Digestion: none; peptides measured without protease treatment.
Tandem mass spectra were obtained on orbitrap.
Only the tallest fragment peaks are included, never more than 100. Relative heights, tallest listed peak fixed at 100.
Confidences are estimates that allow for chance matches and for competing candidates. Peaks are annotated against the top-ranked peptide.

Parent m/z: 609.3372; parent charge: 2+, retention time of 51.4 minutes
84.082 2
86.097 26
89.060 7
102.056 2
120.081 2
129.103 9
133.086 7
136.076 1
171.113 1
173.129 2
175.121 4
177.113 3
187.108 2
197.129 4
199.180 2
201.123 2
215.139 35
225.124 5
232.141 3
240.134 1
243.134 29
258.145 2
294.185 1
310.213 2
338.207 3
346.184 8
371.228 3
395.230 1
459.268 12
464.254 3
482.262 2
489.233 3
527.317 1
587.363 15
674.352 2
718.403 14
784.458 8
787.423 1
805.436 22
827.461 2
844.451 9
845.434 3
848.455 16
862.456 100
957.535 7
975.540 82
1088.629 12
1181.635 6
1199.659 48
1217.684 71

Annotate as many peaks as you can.
84.082: imm. K-NH3, 86.097: imm. L/I, 102.056: a1+, 171.113: internal IG, 175.121: y1+, 215.139: a2+, 225.124: b2-H2O+, 232.141: y2+, 240.134: internal IGS-H2O, 243.134: b2+, 258.145: internal IGS, 294.185: y5++, 338.207: b3-H2O+, 346.184: y3+, 371.228: internal LIGS, 395.230: b4-H2O+, 459.268: y4+, 482.262: b5-H2O+, 587.363: y5+, 718.403: y6+, 787.423: y7-H2O+, 805.436: y7+, 844.451: y8-H2O+, 845.434: y8-NH3+, 862.456: y8+, 957.535: y9-H2O+, 975.540: y9+, 1088.629: y10+

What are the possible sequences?
ELIGSMKINGR (almost certain)

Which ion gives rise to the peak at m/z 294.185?
The peak at m/z 294.185 is the ion y5++, which here means the last 5 residues (KINGR), charge 2+.